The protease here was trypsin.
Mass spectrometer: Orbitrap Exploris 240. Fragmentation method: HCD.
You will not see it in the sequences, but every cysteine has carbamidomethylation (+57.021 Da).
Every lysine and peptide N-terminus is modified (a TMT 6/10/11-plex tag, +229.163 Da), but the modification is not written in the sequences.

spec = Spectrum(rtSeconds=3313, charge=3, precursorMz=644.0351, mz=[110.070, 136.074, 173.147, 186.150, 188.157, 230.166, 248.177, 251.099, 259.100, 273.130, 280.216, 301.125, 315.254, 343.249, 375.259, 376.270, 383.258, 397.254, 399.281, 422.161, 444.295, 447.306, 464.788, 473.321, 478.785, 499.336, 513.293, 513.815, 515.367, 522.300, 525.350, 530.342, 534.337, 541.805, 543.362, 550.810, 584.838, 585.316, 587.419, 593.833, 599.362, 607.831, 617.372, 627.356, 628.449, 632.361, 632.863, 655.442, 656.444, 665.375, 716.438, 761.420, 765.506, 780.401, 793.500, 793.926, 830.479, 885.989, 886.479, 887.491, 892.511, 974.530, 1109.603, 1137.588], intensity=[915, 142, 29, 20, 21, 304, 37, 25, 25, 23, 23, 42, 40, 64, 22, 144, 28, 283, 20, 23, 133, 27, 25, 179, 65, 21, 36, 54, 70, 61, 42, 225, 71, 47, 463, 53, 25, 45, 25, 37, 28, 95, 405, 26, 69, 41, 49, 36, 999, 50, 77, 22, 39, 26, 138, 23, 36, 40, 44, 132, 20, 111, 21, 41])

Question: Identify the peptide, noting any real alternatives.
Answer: LTVLHYSGNVSGPK
Estimated confidence: 99%

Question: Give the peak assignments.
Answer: {"y1": 376.270, "y2": 473.321, "y3": 530.342, "y4": 617.372, "y5": 716.438, "y6": 830.479, "y8": 974.530, "y9": 1137.588, "b1": 343.249, "b2": 444.295, "b3": 543.362, "b4": 656.444, "b5": 793.500, "b5^2": 397.254, "b6^2": 478.785, "b7^2": 522.300, "b8^2": 550.810, "b9^2": 607.831, "y4-H2O": 599.362, "b3-H2O": 525.350, "b7-H2O^2": 513.293, "b8-H2O^2": 541.805, "a1": 315.254, "a3": 515.367, "a4": 628.449, "a5": 765.506, "int(YS)": 251.099, "int(SGN)": 259.100, "int(HY-CO)": 273.130, "int(HY)": 301.125, "int(YSGN)": 422.161, "Imm-H": 110.070, "Imm-Y": 136.074, "whole tag": 230.166}

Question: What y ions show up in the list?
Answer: y1, y2, y3, y4, y5, y6, y8 and y9.

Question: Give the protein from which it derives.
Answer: 480-kDa ankyrinG (Ank3, W6PPR4), residues 2529 to 2542.